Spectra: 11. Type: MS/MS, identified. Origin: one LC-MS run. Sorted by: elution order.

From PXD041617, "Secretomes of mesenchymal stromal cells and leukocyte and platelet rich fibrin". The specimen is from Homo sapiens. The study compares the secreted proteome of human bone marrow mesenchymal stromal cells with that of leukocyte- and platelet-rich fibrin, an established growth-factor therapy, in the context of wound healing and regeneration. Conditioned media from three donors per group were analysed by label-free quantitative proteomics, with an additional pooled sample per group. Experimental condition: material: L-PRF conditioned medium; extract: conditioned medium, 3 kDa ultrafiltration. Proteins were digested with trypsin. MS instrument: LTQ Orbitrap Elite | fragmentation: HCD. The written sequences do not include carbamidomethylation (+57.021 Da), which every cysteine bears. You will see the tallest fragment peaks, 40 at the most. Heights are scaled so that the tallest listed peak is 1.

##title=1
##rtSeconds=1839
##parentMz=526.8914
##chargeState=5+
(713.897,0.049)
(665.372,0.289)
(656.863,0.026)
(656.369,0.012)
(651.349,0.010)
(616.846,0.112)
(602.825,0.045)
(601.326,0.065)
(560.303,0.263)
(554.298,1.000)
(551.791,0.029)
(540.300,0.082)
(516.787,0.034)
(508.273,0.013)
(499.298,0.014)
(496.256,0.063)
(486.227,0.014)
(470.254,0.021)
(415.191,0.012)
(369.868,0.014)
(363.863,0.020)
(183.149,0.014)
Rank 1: REEAPSLRPAPPPISGGGYRARPAK, 0.90
Intensity explained: 88%; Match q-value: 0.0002
Fragment ions: 554.298 is b10(2+), 665.372 is y13(2+), 560.303 is y11(2+), 616.846 is y12(2+), 713.897 is y14(2+), 602.825 is b11(2+), 516.787 is y10(2+), 551.791 is y11-NH3(2+), 656.863 is y13-NH3(2+), 470.254 is b8(2+), 486.227 is b4, 369.868 is b10(3+), 508.273 is y10-NH3(2+), 656.369 is y13-H2O(2+), 415.191 is b3, 651.349 is b12(2+)

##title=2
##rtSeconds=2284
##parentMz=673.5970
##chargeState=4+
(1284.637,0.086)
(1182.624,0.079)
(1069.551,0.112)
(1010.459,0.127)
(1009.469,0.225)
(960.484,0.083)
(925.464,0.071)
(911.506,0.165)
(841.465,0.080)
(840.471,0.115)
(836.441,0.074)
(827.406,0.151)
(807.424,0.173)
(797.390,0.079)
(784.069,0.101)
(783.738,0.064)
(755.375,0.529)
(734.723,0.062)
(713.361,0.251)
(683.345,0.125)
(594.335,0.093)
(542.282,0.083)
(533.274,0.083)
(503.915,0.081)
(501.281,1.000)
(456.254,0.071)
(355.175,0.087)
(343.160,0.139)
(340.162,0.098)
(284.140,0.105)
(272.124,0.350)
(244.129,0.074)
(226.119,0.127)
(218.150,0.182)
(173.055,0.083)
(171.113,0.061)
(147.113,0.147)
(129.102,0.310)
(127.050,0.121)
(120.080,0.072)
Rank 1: GDVAFVKHQTVPQNTGGKNPDPWAK, 0.99
Intensity explained: 78%; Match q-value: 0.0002
Fragment ions: 501.281 is y4, 755.375 is y14(2+), 272.124 is b3, 129.102 is y1-H2O, 713.361 is y6, 218.150 is y2, 807.424 is y22(3+), 827.406 is y7, 147.113 is y1, 343.160 is b4, 226.119 is int PQ, 1069.551 is y10, 284.140 is int PW, 784.069 is y21(3+) M+1, 340.162 is int PQN, 355.175 is int PWA, 1284.637 is y12, 542.282 is b10(2+), 173.055 is b2, 533.274 is b10-H2O(2+), 503.915 is y14(3+), 1182.624 is b11, 244.129 is a3, 836.441 is b8-H2O, 120.080 is immonium F, 783.738 is y21(3+), 734.723 is y20(3+), 171.113 is int VA

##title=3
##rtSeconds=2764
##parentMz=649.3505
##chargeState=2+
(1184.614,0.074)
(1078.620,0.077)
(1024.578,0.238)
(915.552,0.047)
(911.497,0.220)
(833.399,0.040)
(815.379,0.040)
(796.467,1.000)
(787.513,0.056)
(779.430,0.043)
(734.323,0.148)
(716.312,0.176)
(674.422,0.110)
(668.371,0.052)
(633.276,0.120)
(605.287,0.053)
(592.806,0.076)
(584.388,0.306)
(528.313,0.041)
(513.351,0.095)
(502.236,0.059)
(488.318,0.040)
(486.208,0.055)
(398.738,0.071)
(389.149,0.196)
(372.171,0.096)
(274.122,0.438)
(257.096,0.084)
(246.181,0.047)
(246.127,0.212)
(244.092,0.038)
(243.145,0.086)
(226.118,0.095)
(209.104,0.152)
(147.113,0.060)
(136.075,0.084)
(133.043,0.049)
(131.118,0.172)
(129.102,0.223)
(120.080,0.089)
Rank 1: ICLDPDAPRIK, 0.99
Intensity explained: 62%; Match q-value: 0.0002
Fragment ions: 796.467 is y7, 274.122 is b2, 584.388 is y5, 1024.578 is y9, 129.102 is y1-H2O, 911.497 is y8, 246.127 is a2, 389.149 is int CLD, 513.351 is y4, 592.806 is y10(2+), 1184.614 is y10, 398.738 is y7(2+), 147.113 is y1, 502.236 is b4, 133.043 is immonium C(cam)

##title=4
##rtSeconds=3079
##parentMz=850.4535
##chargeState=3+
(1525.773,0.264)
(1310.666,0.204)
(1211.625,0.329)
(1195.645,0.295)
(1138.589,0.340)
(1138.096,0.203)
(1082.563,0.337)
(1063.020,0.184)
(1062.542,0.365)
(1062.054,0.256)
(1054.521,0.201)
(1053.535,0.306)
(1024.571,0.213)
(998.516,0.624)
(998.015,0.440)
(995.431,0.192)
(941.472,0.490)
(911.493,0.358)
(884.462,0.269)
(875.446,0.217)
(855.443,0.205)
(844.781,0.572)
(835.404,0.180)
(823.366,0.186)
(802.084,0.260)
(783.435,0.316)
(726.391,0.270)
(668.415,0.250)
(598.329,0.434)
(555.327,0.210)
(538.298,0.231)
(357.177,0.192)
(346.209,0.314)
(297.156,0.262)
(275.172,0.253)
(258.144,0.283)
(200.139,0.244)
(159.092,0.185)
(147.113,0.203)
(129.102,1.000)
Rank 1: KANLQIDQINTDLNLERSHAQK, 0.99
Intensity explained: 81%; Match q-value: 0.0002
Fragment ions: 129.102 is y1-H2O, 998.516 is y17(2+) M+1, 844.781 is precursor-NH3(3+), 941.472 is y16(2+), 998.015 is y17(2+), 598.329 is y10(2+), 911.493 is b8, 1138.589 is b20(2+) M+1, 1082.563 is y9, 783.435 is b7, 346.209 is y3, 1053.535 is y18-NH3(2+), 1195.645 is y10, 258.144 is y2-NH3, 726.391 is y6, 1525.773 is y13, 297.156 is b3-NH3, 1062.054 is y18(2+), 275.172 is y2, 668.415 is b6, 200.139 is b2, 538.298 is b5-NH3, 875.446 is y15-NH3(2+), 1024.571 is b9, 555.327 is b5, 855.443 is y7, 1310.666 is y11, 1138.096 is b20(2+), 147.113 is y1, 357.177 is int QID

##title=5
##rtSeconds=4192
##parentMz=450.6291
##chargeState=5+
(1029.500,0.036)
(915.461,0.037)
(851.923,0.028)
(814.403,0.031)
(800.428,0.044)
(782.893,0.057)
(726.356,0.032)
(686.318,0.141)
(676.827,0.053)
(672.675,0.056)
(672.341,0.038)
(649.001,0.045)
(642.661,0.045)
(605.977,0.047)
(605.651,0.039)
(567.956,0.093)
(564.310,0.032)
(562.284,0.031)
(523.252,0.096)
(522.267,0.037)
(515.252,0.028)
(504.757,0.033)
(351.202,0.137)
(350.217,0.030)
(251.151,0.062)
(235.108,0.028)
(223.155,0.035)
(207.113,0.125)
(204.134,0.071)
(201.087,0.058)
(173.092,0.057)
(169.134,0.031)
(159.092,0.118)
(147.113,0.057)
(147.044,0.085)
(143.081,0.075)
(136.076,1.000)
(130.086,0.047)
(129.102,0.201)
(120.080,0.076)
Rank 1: YAAELHLVHWNTKYGDFGK, 0.99
Intensity explained: 87%; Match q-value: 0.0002
Fragment ions: 136.076 is immonium Y, 129.102 is y1-H2O, 686.318 is y6, 351.202 is y3, 207.113 is a2, 159.092 is immonium W, 523.252 is y5, 567.956 is y14(3+), 120.080 is immonium F, 143.081 is int AA, 204.134 is y2, 251.151 is int LH, 201.087 is int AE, 782.893 is y13(2+), 173.092 is int AE-CO, 147.113 is y1, 672.675 is y17(3+) M+1, 676.827 is y11(2+), 130.086 is y1-NH3, 605.651 is y15(3+), 672.341 is y17(3+), 522.267 is y13(3+), 915.461 is y8, 1029.500 is y9, 223.155 is int LH-CO, 726.356 is y12(2+), 814.403 is y7, 350.217 is int HLV, 515.252 is y9(2+), 235.108 is b2

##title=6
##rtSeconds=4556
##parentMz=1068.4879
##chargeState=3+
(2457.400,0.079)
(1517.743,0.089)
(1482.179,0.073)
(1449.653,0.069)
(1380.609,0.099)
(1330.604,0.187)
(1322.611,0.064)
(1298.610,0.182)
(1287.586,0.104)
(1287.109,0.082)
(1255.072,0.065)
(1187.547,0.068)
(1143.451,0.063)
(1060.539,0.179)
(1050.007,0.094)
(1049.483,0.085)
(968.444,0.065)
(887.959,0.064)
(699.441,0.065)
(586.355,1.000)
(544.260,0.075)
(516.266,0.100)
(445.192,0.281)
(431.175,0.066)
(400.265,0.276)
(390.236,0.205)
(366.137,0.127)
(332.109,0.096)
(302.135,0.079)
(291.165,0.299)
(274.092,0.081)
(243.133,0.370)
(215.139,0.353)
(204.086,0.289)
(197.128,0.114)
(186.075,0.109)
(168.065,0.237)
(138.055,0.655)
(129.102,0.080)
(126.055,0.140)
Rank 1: LESDVSAQM(ox)EYCRTPCTVSCNIPVVSGK, 0.90
Intensity explained: 58%; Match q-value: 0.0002
Fragment ions: 586.355 is y6, 243.133 is b2, 215.139 is a2, 291.165 is y3, 445.192 is b4, 390.236 is y4, 1330.604 is y23(2+), 1060.539 is y10, 197.128 is int PV, 516.266 is a5, 332.109 is int ESD, 1517.743 is y14, 1049.483 is y18(2+), 1287.109 is y22(2+), 129.102 is y1-H2O, 302.135 is int SDV, 544.260 is b5, 1187.547 is y20(2+), 431.175 is int ESDV, 699.441 is y7, 887.959 is y16(2+)

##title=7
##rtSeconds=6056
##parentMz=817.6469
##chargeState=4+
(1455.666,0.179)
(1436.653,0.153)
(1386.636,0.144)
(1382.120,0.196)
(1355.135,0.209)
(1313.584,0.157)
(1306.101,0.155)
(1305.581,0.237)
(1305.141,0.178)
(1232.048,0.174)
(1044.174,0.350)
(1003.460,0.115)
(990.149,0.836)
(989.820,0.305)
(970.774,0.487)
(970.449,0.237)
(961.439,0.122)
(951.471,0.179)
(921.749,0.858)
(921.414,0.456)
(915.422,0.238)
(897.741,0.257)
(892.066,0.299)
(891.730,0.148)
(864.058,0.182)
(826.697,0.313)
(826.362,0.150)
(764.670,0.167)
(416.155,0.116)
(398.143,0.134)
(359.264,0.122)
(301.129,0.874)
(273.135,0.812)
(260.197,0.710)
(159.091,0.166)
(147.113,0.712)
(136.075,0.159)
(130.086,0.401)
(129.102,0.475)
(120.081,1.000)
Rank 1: HYDGSYSTFGERYGRNQGNTWLTAFVLK, 0.90
Intensity explained: 75%; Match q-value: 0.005
Fragment ions: 120.081 is immonium F, 301.129 is b2, 921.749 is b24(3+) M+1, 990.149 is y26(3+) M+1, 273.135 is a2, 147.113 is y1, 260.197 is y2, 129.102 is y1-H2O, 921.414 is b24(3+), 130.086 is y1-NH3, 1044.174 is y27(3+), 826.697 is b21(3+) M+1, 989.820 is y26(3+), 897.741 is b23(3+), 970.449 is b25(3+), 864.058 is b22(3+), 951.471 is y25(3+), 159.091 is immonium W, 136.075 is immonium Y, 826.362 is b21(3+), 398.143 is b3-H2O, 359.264 is y3, 416.155 is b3, 1003.460 is b26(3+)

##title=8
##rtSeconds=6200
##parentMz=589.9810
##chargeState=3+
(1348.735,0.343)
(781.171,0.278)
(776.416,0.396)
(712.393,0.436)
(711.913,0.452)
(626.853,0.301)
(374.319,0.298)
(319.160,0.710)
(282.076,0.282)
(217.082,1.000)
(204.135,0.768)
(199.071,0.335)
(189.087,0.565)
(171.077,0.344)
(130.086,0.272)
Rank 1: TDEGIAYRGLFIIDGK, 0.90
Intensity explained: 71%; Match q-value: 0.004
Fragment ions: 217.082 is b2, 204.135 is y2, 319.160 is y3, 189.087 is a2, 711.913 is y13(2+), 776.416 is y14(2+), 199.071 is b2-H2O, 626.853 is y11(2+), 130.086 is y1-NH3

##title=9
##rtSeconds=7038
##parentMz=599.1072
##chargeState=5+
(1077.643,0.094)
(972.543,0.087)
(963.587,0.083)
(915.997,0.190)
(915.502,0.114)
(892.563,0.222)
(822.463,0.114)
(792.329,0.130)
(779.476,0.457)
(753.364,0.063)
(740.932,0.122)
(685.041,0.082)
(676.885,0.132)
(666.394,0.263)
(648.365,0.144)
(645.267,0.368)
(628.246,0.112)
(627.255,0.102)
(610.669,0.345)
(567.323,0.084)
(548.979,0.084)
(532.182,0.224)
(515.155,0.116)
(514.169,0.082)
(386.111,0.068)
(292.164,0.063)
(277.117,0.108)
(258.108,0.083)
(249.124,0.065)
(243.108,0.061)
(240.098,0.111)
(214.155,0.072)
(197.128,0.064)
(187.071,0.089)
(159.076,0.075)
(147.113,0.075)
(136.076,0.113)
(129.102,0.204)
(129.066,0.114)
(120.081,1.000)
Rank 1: QNCELFEQLGEYKFQNALLVRYTK, 0.99
Intensity explained: 91%; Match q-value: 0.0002
Fragment ions: 120.081 is immonium F, 779.476 is y6, 645.267 is b5, 610.669 is y15(3+), 666.394 is y5, 532.182 is b4, 892.563 is y7, 129.102 is y1-H2O, 915.997 is y15(2+) M+1, 648.365 is y16(3+), 676.885 is y11(2+), 792.329 is b6, 740.932 is y12(2+), 515.155 is b4-NH3, 822.463 is y13(2+), 915.502 is y15(2+), 136.076 is immonium Y, 628.246 is b5-NH3, 240.098 is int EQ-H2O, 277.117 is int FE, 627.255 is b5-H2O, 1077.643 is y9, 187.071 is int GE, 567.323 is y4, 258.108 is int EQ, 963.587 is y8, 514.169 is b4-H2O, 159.076 is int GE-CO, 147.113 is y1, 386.111 is b3-NH3, 249.124 is int FE-CO, 292.164 is int YK, 243.108 is b2

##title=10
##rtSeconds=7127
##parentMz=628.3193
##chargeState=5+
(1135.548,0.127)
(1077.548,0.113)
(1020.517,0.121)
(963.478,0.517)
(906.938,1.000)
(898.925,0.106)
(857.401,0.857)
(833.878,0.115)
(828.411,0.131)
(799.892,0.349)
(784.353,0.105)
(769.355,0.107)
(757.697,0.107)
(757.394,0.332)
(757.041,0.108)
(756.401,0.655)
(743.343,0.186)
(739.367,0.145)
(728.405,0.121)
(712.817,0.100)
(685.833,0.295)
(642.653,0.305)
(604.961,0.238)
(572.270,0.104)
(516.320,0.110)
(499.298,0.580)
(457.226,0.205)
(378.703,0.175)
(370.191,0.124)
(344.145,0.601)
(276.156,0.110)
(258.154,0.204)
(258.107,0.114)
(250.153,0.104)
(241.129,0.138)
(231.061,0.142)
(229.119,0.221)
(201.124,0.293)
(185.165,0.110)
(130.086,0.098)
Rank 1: TRLQQELDDLLVDLDHQRQSACNLEK, 0.90
Intensity explained: 83%; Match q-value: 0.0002
Fragment ions: 906.938 is y15(2+), 857.401 is y14(2+), 756.401 is b6, 344.145 is int LDD, 499.298 is b4, 963.478 is y16(2+), 799.892 is y13(2+), 642.653 is y16(3+), 685.833 is y11(2+), 201.124 is int LD-CO, 604.961 is y15(3+), 229.119 is int LD, 457.226 is int LDDL, 258.154 is b2, 743.343 is y12(2+), 378.703 is b6(2+), 739.367 is b6-NH3, 231.061 is int DD, 241.129 is b2-NH3, 370.191 is b6-NH3(2+), 728.405 is a6, 258.107 is int QE, 1077.548 is y18(2+), 276.156 is y2, 757.041 is y19(3+), 250.153 is b4(2+), 130.086 is y1-NH3

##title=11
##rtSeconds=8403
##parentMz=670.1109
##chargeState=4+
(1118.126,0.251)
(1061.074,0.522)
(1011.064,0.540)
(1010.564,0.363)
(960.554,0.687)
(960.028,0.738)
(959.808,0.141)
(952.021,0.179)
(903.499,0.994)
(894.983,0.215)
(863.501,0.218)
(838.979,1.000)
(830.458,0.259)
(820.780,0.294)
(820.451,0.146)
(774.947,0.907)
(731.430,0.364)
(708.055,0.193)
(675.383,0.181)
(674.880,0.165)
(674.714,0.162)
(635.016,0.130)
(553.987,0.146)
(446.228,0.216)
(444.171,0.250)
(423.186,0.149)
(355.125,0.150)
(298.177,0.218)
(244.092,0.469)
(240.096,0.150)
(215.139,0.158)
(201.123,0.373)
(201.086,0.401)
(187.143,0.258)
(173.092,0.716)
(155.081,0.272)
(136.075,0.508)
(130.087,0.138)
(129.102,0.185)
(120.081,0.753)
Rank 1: AEQDITTLEQSISRLEGQVLRYK, 0.99
Intensity explained: 70%; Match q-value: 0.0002
Fragment ions: 838.979 is y14(2+), 903.499 is y15(2+), 774.947 is y13(2+), 960.028 is y16(2+), 173.092 is a2, 1011.064 is y17(2+) M+1, 1061.074 is y18(2+), 136.075 is immonium Y, 244.092 is int QD, 201.086 is b2, 201.123 is int SI, 731.430 is y12(2+), 1010.564 is y17(2+), 830.458 is y14-NH3(2+), 187.143 is int IT-CO, 444.171 is b4, 863.501 is y7, 894.983 is y15-NH3(2+), 129.102 is y1-H2O, 675.383 is y11(2+) M+1, 674.880 is y11(2+), 215.139 is int IT, 130.087 is y1-NH3